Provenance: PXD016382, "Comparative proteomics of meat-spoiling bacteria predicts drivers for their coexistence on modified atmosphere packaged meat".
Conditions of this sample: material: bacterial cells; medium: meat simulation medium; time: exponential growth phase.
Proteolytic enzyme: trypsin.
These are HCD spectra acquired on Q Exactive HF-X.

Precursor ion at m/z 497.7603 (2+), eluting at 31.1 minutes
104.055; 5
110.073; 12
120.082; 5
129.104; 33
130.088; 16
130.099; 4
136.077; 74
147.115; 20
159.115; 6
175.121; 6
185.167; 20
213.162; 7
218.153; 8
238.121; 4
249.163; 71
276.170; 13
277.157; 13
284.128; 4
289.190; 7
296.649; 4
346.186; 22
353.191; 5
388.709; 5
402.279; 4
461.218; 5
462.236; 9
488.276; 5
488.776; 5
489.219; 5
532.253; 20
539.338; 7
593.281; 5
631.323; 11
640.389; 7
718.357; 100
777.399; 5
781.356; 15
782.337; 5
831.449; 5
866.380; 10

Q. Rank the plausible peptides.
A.
1. YISVADNGR (99%)

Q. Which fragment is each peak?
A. imm Y at 136.077; y1 at 175.121; a2 at 249.163; b2 at 277.157; y3 at 346.186; y4 at 461.218; y5 at 532.253; y6 at 631.323; y7 at 718.357; y8 at 831.449

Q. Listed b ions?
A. b2.

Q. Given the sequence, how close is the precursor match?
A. Error in ppm: +18.2 (calculated m/z 497.7513).

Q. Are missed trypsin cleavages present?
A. No missed cleavages.

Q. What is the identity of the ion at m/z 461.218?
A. The peak at m/z 461.218 is y4: the last 4 residues (DNGR), charge 1+.